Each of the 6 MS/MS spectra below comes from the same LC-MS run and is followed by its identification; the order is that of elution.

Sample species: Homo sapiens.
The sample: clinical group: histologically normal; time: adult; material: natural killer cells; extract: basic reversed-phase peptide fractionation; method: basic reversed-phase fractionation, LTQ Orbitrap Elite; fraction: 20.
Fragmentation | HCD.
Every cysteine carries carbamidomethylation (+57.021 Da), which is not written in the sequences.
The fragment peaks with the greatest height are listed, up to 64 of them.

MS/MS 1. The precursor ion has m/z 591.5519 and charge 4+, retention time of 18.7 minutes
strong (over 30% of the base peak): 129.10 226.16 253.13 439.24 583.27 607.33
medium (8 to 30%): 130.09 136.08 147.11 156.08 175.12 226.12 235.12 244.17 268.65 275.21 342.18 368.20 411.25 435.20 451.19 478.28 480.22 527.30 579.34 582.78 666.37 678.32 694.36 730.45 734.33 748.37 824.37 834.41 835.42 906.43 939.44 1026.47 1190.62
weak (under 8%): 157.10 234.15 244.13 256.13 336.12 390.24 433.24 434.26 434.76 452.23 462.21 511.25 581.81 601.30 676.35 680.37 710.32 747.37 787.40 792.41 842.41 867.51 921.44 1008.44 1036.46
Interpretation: RGPGAPASPSASHPQGLDTTPKPH
Probability correct: 90%
Theoretical neutral mass: 2362.1778 Da; Mass error: +0.3 ppm; Taxon: Homo sapiens
Annotation: y1 at 156.08, int PGA at 226.12, y2-H2O at 235.12, y2 at 253.13, int PAS at 256.13, b6++ at 268.65, b4 at 368.20, a5 at 411.25, b5 at 439.24, y4 at 478.28, int PSASH at 480.22, int PQGLD at 511.25, a7 at 579.34, b7 at 607.33, a8 at 666.37, b8-H2O at 676.35, y6 at 680.37, b8 at 694.36, y16++ at 835.42, b18++ at 842.41, y11 at 1190.62

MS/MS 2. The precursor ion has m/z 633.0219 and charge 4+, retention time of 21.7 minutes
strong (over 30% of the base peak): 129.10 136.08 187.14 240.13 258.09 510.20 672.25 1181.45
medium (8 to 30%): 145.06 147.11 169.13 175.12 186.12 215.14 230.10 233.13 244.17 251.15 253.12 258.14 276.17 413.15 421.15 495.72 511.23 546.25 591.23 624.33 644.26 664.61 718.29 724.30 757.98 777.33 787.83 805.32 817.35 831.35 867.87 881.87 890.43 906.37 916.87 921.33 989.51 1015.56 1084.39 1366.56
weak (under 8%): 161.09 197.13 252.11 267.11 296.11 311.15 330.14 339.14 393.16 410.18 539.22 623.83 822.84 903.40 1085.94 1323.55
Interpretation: (carb)-TLTSGGHAEHEGKPYCNHPCYA
Probability correct: 99%
Theoretical neutral mass: 2528.0597 Da; Mass error: -0.5 ppm; Taxon: Homo sapiens
Annotation: immonium Y at 136.08, b1 at 145.06, b2-H2O at 240.13, int GGH at 252.11, y2 at 253.12, b2 at 258.14, int SGGH at 339.14, y3 at 413.15, int PYC at 421.15, y4 at 510.20, y9++ at 591.23, int PYCNH at 672.25, y19+++ at 724.30, y20+++ at 757.98, y15++ at 916.87, y7 at 921.33, y8 at 1084.39, y19++ at 1085.94, y9 at 1181.45, y11 at 1366.56

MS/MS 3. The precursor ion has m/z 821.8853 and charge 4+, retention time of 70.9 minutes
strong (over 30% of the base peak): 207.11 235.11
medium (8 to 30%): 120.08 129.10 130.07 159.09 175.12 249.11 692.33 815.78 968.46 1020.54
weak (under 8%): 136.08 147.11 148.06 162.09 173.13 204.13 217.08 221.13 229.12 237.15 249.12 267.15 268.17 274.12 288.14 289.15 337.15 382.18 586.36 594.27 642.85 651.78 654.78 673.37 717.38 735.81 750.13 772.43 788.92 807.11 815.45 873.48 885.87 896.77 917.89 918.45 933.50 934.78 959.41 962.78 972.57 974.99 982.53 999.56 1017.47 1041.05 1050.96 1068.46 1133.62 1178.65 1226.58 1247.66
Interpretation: SFFTDDDKQDHLSWEWNLSIKKEWTE
Probability correct: 99%
Theoretical neutral mass: 3283.5098 Da; Mass error: +0.7 ppm; Taxon: Homo sapiens
Annotation: immonium F at 120.08, y1 at 148.06, immonium W at 159.09, a2 at 207.11, int TD at 217.08, int FT-CO at 221.13, b2 at 235.11, y2 at 249.11, int FT at 249.12, int SW at 274.12, int WT at 288.14, b3 at 382.18, y5 at 692.33, y11++ at 717.38, b15-NH3++ at 917.89, y14++ at 918.45, y7 at 933.50, y22+++ at 934.78, y23+++ at 968.46, y15++ at 974.99, y24+++ at 1017.47, y8 at 1020.54, y9 at 1133.62, y10 at 1247.66

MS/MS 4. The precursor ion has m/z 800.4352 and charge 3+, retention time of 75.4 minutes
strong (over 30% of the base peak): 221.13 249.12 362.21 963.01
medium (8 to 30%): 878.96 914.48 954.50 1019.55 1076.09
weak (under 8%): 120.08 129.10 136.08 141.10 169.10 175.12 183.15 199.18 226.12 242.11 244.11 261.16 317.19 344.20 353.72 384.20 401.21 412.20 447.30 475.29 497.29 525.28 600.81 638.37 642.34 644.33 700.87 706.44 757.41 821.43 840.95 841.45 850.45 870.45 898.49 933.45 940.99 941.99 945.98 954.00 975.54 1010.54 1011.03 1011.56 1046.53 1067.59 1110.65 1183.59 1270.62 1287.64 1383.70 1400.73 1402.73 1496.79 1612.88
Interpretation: TFLLPAGWILSHLETYRRPE
Probability correct: 99%
Theoretical neutral mass: 2398.2798 Da; Mass error: +1.7 ppm; Taxon: Homo sapiens
Annotation: immonium F at 120.08, immonium Y at 136.08, int PA-CO at 141.10, int PA at 169.10, a2 at 221.13, int PAG at 226.12, int GW at 244.11, b2 at 249.12, int FL at 261.16, b3-H2O at 344.20, b3 at 362.21, y3 at 401.21, int PAGW at 412.20, a4 at 447.30, b4 at 475.29, int PAGWI at 525.28, y9++ at 600.81, int PAGWIL at 638.37, y10++ at 644.33, y11++ at 700.87, y12++ at 757.41, y6 at 821.43, y13-H2O++ at 841.45, y13++ at 850.45, y14-NH3++ at 870.45, y14++ at 878.96, y15++ at 914.48, y16-H2O++ at 954.00, y16-NH3++ at 954.50, y16++ at 963.01, y17-H2O++ at 1010.54, y17-NH3++ at 1011.03, y17++ at 1019.55, y8-NH3 at 1046.53, y18++ at 1076.09, y9-NH3 at 1183.59, y10-NH3 at 1270.62, y10 at 1287.64, y11-NH3 at 1383.70, y11 at 1400.73, y12-NH3 at 1496.79

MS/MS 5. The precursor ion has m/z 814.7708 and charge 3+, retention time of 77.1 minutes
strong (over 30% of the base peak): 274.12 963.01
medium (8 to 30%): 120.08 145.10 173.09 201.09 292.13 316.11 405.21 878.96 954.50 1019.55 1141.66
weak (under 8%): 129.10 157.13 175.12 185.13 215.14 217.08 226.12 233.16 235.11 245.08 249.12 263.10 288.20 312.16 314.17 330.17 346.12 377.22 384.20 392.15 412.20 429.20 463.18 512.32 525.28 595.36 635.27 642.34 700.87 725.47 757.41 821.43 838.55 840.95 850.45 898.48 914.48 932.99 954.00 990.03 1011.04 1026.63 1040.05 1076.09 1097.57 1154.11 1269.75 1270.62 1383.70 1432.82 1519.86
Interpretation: (carb)-TFLLPAGWILSHLETYRRPE
Probability correct: 90%
Theoretical neutral mass: 2441.2856 Da; Mass error: +2.0 ppm; Taxon: Homo sapiens
Annotation: immonium F at 120.08, int PAG at 226.12, b2-H2O at 274.12, b2 at 292.13, a3 at 377.22, b3 at 405.21, int PAGW at 412.20, int PAGWI at 525.28, y11++ at 700.87, y12++ at 757.41, y6 at 821.43, y13++ at 850.45, y14++ at 878.96, y15++ at 914.48, y16-H2O++ at 954.00, y16-NH3++ at 954.50, y16++ at 963.01, y17-NH3++ at 1011.04, y17++ at 1019.55, y18++ at 1076.09, y10-NH3 at 1270.62, y11-NH3 at 1383.70

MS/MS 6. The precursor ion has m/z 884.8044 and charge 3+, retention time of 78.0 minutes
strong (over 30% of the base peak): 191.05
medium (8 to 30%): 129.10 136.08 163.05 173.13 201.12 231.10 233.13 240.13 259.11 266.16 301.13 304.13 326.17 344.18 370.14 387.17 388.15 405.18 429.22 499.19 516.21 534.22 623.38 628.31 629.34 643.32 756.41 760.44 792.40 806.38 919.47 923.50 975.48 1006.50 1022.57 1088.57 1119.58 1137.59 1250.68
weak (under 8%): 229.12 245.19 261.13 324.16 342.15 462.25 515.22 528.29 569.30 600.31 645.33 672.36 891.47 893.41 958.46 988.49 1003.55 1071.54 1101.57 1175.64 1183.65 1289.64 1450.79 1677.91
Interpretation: (carb)-M(ox)LTELEKALNSIIDVYHKYSLI
Probability correct: 99%
Theoretical neutral mass: 2651.3880 Da; Mass error: +1.3 ppm; Taxon: Homo sapiens
Annotation: immonium Y at 136.08, a1 at 163.05, int SI-CO at 173.13, b1 at 191.05, int SI at 201.12, int ID at 229.12, int TE at 231.10, b2-CH4SO at 240.13, y2 at 245.19, int HK at 266.16, int YH at 301.13, b2 at 304.13, int LTE-H2O at 326.17, int LTE at 344.18, b3-H2O at 387.17, b3 at 405.18, int YHK at 429.22, y7++ at 462.25, int DVYH at 515.22, b4-H2O at 516.21, int VYHK at 528.29, b4 at 534.22, y9++ at 569.30, y5 at 623.38, b11++ at 645.33, y6 at 760.44, y7 at 923.50, b8-NH3 at 958.46, b8 at 975.48, y17++ at 1003.55, b17-H2O++ at 1006.50, y8 at 1022.57, b9-NH3 at 1071.54, b9 at 1088.57, y9-H2O at 1119.58, y9 at 1137.59, y10 at 1250.68, b11 at 1289.64, y12 at 1450.79, y14 at 1677.91